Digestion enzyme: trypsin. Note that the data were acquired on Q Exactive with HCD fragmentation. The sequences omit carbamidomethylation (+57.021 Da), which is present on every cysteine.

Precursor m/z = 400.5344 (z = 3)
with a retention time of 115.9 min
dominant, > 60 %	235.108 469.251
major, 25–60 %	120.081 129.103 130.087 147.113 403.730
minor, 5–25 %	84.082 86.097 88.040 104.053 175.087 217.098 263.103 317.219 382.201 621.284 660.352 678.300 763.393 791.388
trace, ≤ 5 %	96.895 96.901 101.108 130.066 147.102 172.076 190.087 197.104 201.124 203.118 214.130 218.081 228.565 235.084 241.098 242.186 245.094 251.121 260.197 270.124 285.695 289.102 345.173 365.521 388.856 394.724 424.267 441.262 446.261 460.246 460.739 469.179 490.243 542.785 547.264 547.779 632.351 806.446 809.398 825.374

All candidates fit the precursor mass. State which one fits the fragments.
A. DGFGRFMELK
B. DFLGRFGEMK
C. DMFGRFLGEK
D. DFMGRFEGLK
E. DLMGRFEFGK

Option D. A count of matched b and y ions gives 3 for A, 4 for B, 5 for C, 9 for D and 2 for E.

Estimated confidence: 0.99
Labelled peaks: 235.108 a2; 469.251 y8 2+; 403.730 y7 2+; 120.081 imm. F; 129.103 y1-H2O; 147.113 y1; 130.087 y1-NH3; 84.082 imm. K-NH3; 86.097 imm. L/I; 104.053 imm. M; 263.103 b2; 317.219 y3; 88.040 a1; 245.094 b2-H2O; 542.785 y9 2+; 345.173 int. MGR; 806.446 y7; 260.197 y2; 460.246 y8-H2O 2+; 490.243 int. GRFE; 460.739 y8-NH3 2+; 214.130 int. GR; 394.724 y7-H2O 2+; 242.186 y2-H2O; 101.108 imm. K; 446.261 y4